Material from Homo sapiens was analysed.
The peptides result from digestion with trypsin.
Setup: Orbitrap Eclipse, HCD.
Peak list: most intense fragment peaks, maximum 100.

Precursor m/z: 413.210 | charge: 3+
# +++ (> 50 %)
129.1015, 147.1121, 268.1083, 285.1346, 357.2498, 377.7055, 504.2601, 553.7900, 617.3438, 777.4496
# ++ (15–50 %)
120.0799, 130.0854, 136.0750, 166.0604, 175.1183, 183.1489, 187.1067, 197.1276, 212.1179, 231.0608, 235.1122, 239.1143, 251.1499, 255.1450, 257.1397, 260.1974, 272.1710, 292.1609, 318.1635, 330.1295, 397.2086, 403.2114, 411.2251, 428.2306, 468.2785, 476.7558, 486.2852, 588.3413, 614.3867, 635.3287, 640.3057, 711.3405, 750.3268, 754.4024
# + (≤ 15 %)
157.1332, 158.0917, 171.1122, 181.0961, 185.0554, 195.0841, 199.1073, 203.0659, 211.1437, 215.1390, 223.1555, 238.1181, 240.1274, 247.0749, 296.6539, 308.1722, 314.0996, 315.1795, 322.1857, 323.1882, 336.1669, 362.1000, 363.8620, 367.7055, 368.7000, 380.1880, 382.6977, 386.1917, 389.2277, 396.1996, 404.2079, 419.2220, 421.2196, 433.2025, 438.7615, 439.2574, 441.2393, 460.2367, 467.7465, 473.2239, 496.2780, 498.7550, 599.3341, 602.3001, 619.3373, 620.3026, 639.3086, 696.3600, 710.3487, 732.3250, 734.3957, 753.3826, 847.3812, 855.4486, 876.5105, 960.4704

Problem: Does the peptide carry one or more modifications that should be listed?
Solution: No, nothing to report.

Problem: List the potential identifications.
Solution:
#1 MDDVYKEPLK: secure, 99%

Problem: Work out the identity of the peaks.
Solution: 147.1121: y1, 260.1974: y2, 357.2498: y3, 486.2852: y4, 614.3867: y5, 777.4496: y6, 389.2277: y6^2, 876.5105: y7, 438.7615: y7^2, 496.2780: y8^2, 553.7900: y9^2, 247.0749: b2, 362.1000: b3, 129.1015: y1-H2O, 130.0854: y1-NH3, 468.2785: y4-H2O, 330.1295: int(DDV), 136.0750: imm Y

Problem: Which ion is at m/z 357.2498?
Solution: The annotation at m/z 357.2498 is y3, which stands for the last 3 residues (PLK), charge 1+.

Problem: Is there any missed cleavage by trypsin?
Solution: 1, after K6.

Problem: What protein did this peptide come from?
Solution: Disintegrin and metalloproteinase domain-containing protein 9 (ADAM9, Q13443), residues 165 to 174.

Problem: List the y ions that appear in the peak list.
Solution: y1, y2, y3, y4, y5, y6, y7, y8 and y9.